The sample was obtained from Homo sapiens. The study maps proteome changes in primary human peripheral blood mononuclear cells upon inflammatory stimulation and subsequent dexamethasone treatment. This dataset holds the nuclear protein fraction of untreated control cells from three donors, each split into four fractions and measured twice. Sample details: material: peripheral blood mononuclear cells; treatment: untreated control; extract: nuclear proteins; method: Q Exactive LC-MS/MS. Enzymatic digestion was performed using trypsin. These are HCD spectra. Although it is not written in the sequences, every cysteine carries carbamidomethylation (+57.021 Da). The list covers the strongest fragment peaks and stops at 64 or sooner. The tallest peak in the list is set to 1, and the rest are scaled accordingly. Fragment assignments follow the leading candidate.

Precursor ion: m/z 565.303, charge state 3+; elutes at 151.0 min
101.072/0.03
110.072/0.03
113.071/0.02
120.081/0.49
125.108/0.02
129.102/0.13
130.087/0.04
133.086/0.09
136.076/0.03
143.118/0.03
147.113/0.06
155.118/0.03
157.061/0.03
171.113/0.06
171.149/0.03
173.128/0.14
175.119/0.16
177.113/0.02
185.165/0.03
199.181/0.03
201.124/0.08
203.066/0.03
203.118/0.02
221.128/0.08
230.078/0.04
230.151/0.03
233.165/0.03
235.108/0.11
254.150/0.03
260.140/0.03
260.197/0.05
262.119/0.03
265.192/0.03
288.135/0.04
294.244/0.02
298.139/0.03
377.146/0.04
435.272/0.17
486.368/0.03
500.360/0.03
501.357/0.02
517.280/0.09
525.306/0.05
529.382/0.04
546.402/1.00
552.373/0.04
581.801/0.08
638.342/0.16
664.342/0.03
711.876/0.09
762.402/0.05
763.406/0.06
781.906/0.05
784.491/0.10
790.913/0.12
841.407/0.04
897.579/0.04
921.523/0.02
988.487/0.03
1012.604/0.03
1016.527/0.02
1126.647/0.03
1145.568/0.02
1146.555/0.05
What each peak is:
175.12,y(1) +R
435.27,y(3) +FL
664.34,y(5) +ND
763.41,y(6) +V
517.28,y(8)^2 +NR
581.80,y(9)^2 +E
638.34,y(10)^2 +L
711.88,y(11)^2 +F
762.40,y(12)^2 +T
790.91,y(13)^2 +G
171.11,b(2) +LG
1016.53,y(8)-NH3
1145.57,y(9)-NH3
781.91,y(13)-H2O^2
254.15,b(3)-H2O
143.12,a(2)
377.15,int. NDF
120.08,immonium F
Proposed sequence: LGTFLENRVNDFLR
Confidence: confident
Other contenders: nothing close
Modifications: none
Calculated monoisotopic mass: 1692.8948 Da
Bond coverage: 10 of 13
Protein: Histone acetyltransferase p300 (EP300, Q09472)
Residues: 1298-1311
Species: Homo sapiens
Residues whose order the peaks leave open: N7-R8, N10-D11, F12-L13